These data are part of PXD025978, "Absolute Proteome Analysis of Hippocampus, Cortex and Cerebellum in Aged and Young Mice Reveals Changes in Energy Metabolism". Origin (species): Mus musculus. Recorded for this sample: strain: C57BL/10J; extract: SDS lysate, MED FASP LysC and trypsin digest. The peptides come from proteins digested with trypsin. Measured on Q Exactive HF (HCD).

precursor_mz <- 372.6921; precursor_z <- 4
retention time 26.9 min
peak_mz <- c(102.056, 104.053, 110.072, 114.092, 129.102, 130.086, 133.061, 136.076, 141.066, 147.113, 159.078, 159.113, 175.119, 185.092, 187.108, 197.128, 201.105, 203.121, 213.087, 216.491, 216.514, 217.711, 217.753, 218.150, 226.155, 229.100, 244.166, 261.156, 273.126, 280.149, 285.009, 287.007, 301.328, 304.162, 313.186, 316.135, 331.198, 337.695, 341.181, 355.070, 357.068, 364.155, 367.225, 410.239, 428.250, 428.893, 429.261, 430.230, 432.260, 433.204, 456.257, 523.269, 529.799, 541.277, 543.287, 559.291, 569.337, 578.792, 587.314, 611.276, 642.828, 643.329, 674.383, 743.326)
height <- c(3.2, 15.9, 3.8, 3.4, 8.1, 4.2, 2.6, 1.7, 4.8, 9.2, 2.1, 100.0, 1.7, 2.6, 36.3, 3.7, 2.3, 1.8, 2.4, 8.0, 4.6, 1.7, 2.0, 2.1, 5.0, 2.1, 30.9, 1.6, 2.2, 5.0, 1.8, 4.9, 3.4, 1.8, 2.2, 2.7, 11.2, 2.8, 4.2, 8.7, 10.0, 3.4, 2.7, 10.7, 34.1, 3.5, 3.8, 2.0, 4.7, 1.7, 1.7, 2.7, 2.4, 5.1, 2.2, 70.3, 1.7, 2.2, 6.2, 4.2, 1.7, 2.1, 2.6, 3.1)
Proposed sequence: ADQDRLDLEERK [probable, 90%]
Mods: none | Molecular formula: C60H102N20O24 | Calculated mass: 1486.7376 Da | Mass error: +1.1 ppm | Intensity explained: 10% | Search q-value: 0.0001 | From protein: Structural maintenance of chromosomes protein 1A (Smc1a, Q9CU62) | Precursor neutral mass: 1486.739 Da | Order not shown by the fragments: A1-Q3, R5-D7, L8-E9, E10-R11
Peak annotations:
147.113 → y1
432.260 → y3
674.383 → y5
337.695 → y5++
529.799 → y8++
587.314 → y9++
129.102 → y1-H2O
130.086 → y1-NH3
543.287 → y4-H2O
642.828 → y10-NH3++
159.078 → a2
102.056 → imm(E)
643.329 → y10-NH3++ iso1